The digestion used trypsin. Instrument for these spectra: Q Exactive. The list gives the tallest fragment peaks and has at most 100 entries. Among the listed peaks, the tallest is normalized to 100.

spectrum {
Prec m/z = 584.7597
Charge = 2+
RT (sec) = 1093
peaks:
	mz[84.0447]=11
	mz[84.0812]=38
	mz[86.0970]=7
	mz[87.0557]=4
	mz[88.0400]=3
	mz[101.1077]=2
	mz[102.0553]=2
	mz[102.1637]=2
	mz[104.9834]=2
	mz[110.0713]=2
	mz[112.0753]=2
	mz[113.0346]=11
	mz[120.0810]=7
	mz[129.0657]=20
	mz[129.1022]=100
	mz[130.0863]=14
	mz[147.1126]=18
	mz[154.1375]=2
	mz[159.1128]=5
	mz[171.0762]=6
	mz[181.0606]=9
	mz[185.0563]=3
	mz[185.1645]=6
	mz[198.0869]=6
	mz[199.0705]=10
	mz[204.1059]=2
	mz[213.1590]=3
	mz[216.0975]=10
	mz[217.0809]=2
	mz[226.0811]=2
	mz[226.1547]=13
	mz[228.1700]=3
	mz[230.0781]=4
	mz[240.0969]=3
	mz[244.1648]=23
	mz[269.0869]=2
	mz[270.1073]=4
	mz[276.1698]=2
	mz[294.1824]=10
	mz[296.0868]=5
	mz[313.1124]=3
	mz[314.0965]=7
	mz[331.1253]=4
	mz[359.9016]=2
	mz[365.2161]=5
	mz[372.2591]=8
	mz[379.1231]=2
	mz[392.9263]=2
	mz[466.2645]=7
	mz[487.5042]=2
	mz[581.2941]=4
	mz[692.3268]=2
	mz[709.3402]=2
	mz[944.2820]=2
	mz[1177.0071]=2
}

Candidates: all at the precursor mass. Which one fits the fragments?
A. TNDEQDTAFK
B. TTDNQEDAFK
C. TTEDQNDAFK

Choice A, TNDEQDTAFK. Matched b and y fragment ions: 8 for A, 3 for B and 3 for C.

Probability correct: 0.99
What each peak is:
84.0447 → imm. E-H2O
84.0812 → imm. K-NH3
87.0557 → imm. N
88.0400 → imm. D
101.1077 → imm. K
102.0553 → imm. E
120.0810 → imm. F
129.1022 → y1-H2O
130.0863 → y1-NH3
147.1126 → y1
198.0869 → b2-H2O
199.0705 → b2-NH3
216.0975 → b2
276.1698 → y2-H2O
294.1824 → y2
313.1124 → b3-H2O
314.0965 → b3-NH3
331.1253 → b3
365.2161 → y3
466.2645 → y4
581.2941 → y5
692.3268 → y6-NH3
709.3402 → y6